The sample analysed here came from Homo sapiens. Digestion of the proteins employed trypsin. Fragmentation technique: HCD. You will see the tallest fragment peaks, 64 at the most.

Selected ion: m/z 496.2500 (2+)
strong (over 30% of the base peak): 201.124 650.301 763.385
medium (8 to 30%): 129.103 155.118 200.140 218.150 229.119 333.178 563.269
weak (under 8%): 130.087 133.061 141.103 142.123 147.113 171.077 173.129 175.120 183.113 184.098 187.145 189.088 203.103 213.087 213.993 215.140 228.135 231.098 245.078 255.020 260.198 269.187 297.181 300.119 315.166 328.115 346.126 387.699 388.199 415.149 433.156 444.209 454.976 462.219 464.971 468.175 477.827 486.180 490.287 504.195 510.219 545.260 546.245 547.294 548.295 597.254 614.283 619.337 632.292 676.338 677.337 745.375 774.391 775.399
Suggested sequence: N(deam)IISTEDAK
Certainty: 99%
PTMs: deamidation on N1 | Formula: C41H70N10O18 | Precursor mass error: -1.5 ppm | Source protein: Splicing factor C9orf78 (C9orf78, Q9NZ63) | Residues: 186-194 | Protein's organism: Homo sapiens | Neutral mass: 990.485 Da
Fragment annotation:
mz,ion
147.113,y1
218.150,y2
333.178,y3
462.219,y4
563.269,y5
650.301,y6
763.385,y7
229.119,b2
129.103,y1-18
130.087,y1-17
200.140,y2-18
315.166,y3-18
444.209,y4-18
545.260,y5-18
546.245,y5-17
632.292,y6-18
745.375,y7-18
201.124,a2
171.077,int(ST-18)
189.088,int(ST)
203.103,int(TE-28)
213.087,int(TE-18)
231.098,int(TE)
245.078,int(ED)
328.115,int(TED-18)
346.126,int(TED)
433.156,int(STED)